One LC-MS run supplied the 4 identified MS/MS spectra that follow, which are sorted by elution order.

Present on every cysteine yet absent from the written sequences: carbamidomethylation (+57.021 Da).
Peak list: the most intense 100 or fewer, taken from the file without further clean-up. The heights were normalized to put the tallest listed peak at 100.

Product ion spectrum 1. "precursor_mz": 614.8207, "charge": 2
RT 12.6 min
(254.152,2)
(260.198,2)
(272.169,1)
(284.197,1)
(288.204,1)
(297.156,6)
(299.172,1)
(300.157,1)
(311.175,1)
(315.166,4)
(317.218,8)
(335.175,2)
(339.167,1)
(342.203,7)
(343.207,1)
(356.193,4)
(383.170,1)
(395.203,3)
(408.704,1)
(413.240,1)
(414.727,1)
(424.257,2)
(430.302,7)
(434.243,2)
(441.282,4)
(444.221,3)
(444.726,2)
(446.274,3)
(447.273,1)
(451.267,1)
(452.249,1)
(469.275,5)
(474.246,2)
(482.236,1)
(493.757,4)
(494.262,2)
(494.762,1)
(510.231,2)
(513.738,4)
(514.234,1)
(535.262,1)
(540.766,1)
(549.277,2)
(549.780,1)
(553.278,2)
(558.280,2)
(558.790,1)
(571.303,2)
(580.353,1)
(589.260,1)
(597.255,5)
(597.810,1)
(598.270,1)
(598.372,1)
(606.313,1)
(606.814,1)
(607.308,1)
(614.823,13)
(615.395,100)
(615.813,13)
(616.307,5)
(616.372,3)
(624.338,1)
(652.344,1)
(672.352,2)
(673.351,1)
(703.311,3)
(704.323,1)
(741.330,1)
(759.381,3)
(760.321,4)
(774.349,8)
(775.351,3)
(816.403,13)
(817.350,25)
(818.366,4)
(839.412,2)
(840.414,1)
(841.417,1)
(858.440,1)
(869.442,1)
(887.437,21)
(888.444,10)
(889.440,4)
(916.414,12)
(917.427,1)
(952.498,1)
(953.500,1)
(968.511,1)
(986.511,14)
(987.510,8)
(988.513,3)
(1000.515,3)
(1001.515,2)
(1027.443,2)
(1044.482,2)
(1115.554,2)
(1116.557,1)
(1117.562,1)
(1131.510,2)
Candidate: IEVAGSTHVGMK, firm
Formula: C52H89N15O17S | Mass error: -1.1 ppm | Intensity explained: 32% | Backbone bonds with an ion: 9 of 11 | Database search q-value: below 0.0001 | Neutral mass: 1227.627 Da
Peak annotations:
y9	887.437
y10	986.511
y8	816.403
precursor++	614.823
y9 iso1	888.444
y10 iso1	987.510
b3	342.203
y10++	493.757
y9 iso2	889.440
y9++	444.221
y7	759.381
y10 iso2	988.513
y3	335.175
y11	1115.554
y4	434.243
y9++ iso1	444.726
y10++ iso1	494.262
y5	571.303
y11-H2O++	549.277
y11++	558.280
y6	672.352
y11 iso1	1116.557
b5-H2O	452.249
b3 iso1	343.207
y11-H2O++ iso1	549.780
b4	413.240
precursor-NH3++	606.313
int. EVA	300.157
y6 iso1	673.351
y11 iso2	1117.562
precursor-NH3++ iso1	606.814
y8++	408.704
y10++ iso2	494.762
int. GSTH	383.170
Likely interfering peptide: VSQVGYSDYGR [z=2] - b3 315.166, y3 395.203, y4 510.231, y6 760.321, y7 817.350, y8 916.414, y9 1044.482, y10 1131.510

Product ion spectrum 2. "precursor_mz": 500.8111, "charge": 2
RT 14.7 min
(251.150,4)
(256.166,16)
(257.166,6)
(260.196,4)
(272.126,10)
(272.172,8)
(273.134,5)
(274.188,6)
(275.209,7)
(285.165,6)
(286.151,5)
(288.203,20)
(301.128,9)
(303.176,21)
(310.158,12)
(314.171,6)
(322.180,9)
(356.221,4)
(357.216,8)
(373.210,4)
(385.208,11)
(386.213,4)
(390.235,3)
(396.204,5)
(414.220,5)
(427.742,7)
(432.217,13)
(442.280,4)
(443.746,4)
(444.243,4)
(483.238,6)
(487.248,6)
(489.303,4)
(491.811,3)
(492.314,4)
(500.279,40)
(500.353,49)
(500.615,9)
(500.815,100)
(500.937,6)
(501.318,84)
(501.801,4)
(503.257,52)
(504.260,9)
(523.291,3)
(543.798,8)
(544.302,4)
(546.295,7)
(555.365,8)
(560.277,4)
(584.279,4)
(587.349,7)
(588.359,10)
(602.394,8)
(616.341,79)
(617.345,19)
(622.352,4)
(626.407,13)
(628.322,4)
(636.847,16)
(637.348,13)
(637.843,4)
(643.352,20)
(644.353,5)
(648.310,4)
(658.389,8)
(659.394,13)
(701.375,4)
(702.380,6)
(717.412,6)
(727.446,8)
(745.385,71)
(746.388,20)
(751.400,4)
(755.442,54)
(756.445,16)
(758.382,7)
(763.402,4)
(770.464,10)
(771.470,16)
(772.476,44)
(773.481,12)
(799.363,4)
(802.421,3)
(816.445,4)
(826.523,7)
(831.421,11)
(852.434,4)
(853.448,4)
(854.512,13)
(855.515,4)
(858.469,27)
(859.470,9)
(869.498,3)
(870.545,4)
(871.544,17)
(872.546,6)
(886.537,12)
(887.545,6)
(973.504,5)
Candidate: RVSVIAEVK, good
Formula: C44H81N13O13 | Mass error: -0.0 ppm | Intensity explained: 25% | Backbone bonds with an ion: 5 of 8 | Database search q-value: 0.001 | Taxon: Myxococcus xanthus | Neutral mass: 999.608 Da
Peak annotations:
precursor++	500.815
precursor++ iso1	501.318
b7	755.442
b7 iso1	756.445
b8	854.512
b6	626.407
y7-H2O	727.446
y3-H2O	357.216
b5	555.365
y8-H2O	826.523
b4	442.280
precursor-H2O++ iso1	492.314
b8 iso1	855.515
precursor-H2O++	491.811
Likely interfering peptide: AALELAEQR [z=2] - b3 256.166, b4 385.208, y4 503.257, y5 616.341, y6 745.385, y7 858.469

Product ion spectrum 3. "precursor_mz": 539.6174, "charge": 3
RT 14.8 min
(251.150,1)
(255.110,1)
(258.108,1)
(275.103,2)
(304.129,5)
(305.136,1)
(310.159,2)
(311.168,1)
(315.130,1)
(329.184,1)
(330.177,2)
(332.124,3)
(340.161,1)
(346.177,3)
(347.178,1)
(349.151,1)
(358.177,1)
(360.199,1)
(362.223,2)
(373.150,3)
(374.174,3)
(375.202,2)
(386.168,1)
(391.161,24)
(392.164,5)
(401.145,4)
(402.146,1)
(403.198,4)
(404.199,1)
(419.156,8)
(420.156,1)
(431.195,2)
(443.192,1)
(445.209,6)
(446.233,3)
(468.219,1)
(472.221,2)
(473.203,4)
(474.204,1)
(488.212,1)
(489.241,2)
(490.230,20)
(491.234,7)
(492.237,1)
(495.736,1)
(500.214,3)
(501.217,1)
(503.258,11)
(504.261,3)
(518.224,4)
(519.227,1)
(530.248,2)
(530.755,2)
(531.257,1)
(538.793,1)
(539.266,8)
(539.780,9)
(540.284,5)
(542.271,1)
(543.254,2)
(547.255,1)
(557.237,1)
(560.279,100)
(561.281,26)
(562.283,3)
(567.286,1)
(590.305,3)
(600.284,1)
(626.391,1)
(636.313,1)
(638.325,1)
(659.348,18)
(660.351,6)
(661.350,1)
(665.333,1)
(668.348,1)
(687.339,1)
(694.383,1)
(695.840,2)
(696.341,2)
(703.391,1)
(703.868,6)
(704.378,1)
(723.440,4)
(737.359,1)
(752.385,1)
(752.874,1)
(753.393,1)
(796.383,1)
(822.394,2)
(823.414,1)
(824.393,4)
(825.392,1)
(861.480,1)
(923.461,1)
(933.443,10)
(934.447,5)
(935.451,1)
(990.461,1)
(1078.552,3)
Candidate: LLSKDHVSTFEAGGR, good
Formula: C70H113N21O23 | Mass error: -0.9 ppm | Intensity explained: 5% | Backbone bonds with an ion: 8 of 14 | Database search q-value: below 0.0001 | Neutral mass: 1615.830 Da
Peak annotations:
y8	824.393
y13++	695.840
y5-NH3	472.221
y5	489.241
y13++ iso1	696.341
y4	360.199
y8 iso1	825.392
b6	694.383
y6	636.313
y7	737.359
y14++	752.385
y9	923.461

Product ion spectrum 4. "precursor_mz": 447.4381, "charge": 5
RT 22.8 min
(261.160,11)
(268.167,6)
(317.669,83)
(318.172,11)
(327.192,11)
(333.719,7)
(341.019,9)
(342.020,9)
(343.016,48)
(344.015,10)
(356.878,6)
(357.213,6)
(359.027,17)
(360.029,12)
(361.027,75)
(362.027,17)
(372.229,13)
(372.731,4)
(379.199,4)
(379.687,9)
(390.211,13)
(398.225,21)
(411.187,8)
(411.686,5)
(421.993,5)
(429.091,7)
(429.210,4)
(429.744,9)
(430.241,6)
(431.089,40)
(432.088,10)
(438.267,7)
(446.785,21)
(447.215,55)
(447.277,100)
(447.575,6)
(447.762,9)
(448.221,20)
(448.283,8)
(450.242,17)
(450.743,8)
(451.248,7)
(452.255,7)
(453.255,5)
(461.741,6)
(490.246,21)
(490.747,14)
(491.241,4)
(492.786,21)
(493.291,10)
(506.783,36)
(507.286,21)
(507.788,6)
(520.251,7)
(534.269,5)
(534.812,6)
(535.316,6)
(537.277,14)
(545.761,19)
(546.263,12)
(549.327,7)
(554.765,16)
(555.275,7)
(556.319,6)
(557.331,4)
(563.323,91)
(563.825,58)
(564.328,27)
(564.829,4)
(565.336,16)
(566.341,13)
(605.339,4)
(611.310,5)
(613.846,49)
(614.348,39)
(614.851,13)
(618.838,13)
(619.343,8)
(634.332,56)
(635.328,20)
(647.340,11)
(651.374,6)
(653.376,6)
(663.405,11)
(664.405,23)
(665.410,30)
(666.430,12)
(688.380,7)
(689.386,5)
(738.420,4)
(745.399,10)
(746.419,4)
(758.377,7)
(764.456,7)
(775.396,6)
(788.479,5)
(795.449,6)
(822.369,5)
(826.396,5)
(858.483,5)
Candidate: FRDTPKPGILEGFQDEQKK, firm
Formula: C100H157N27O31 | Mass error: +0.1 ppm | Intensity explained: 28% | Backbone bonds with an ion: 9 of 18 | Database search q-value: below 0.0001 | Neutral mass: 2232.154 Da
Peak annotations:
b10++	563.323
b10++ iso1	563.825
b9++	506.783
b10++ iso2	564.328
b9++ iso1	507.286
y8++	490.246
y9-H2O++	545.761
b8++	450.242
y9++	554.765
y8++ iso1	490.747
b11-H2O++	618.838
y9-H2O++ iso1	546.263
y5	647.340
b6	745.399
y6-NH3++	379.687
b8++ iso1	450.743
b11-H2O++ iso1	619.343
b8++ iso2	451.248
y6-NH3	758.377
b4	520.251
b9++ iso2	507.788
y6	775.396
int. PGI	268.167
y7++	461.741
y10++	611.310
b10++ iso3	564.829
y6-H2O++	379.199

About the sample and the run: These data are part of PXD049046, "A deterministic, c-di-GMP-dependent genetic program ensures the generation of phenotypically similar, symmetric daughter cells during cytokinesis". The sample material stems from Myxococcus xanthus. The sample: material: cells; treatment: biotin 100 µM and cephalexin 35 µg/ml; time: 4 h; medium: 1% CTT liquid medium; extract: streptavidin enrichment of biotinylated proteins, on-bead tryptic digest. Proteolysis: trypsin. Instrument: Orbitrap Exploris 480, HCD.